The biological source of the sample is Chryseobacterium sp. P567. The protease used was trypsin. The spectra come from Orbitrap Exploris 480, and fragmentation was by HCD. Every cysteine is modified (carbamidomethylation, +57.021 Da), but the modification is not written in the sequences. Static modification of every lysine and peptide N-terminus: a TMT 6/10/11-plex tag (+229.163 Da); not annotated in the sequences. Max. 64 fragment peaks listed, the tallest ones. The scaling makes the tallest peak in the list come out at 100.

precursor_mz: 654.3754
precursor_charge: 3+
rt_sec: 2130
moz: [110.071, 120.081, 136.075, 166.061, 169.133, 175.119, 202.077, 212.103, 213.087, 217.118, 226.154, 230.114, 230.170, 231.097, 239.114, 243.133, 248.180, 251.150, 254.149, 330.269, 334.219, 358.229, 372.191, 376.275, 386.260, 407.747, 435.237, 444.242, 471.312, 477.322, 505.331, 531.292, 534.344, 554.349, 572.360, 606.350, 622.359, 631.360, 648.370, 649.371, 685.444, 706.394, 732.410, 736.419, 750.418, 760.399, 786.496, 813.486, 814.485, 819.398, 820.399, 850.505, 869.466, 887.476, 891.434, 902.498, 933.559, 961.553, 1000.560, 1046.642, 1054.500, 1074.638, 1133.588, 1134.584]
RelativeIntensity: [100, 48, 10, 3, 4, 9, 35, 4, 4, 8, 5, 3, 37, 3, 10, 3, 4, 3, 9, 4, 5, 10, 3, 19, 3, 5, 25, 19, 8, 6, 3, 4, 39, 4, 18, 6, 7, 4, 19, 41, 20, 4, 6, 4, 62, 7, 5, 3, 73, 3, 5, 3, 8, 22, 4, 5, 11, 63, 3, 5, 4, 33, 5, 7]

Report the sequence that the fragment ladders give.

With m/z 654.3754 and charge 3+, the precursor has a neutral mass of 1960.104 Da.

Start at 19.018 (water plus a proton) and follow the y series from the C-terminus:
y1 376.275: +357.257 = K(+229.16)
y2 477.322: +101.047 = T
y3 534.344: +57.022 = G
y4 649.371: +115.027 = D
y5 750.418: +101.047 = T
y6 887.476: +137.058 = H
y7 1000.560: +113.084 = L/I
Gap between the last y ion and the whole peptide (MH+): 960.55 = an open gap

Start at 1.007 (a proton) and follow the b series from the N-terminus:
b1 358.229: +357.222 = Q with the terminal +229.16
b2 471.312: +113.083 = L/I
b3 572.360: +101.048 = T
b4 685.444: +113.084 = L/I
b5 814.485: +129.041 = E
b6 961.553: +147.068 = F
b7 1074.638: +113.085 = L/I

Spectrum assigned to QLTLEFIHTDGTK (calc. 1960.104 Da). Telling L from I takes more than these masses.

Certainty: firm, 99%
Annotation:
imm. H 110.071
b5 814.485
b6 961.553
y5 750.418
imm. F 120.081
y4 649.371
y3 534.344
whole tag 230.170
b7 1074.638
y6-H2O²⁺ 435.237
y6 887.476
b4 685.444
parent-H2O³⁺ 648.370
y6²⁺ 444.242
y1 376.275
b3 572.360
a6 933.559
b1 358.229
internal-HT 239.114
b2 471.312
y6-H2O 869.466
b8²⁺ 606.350
y5-H2O 732.410
y2 477.322
a5 786.496
a7 1046.642
y4-H2O 631.360
b3-H2O 554.349
internal-IH 251.150
internal-LE 243.133
y7 1000.560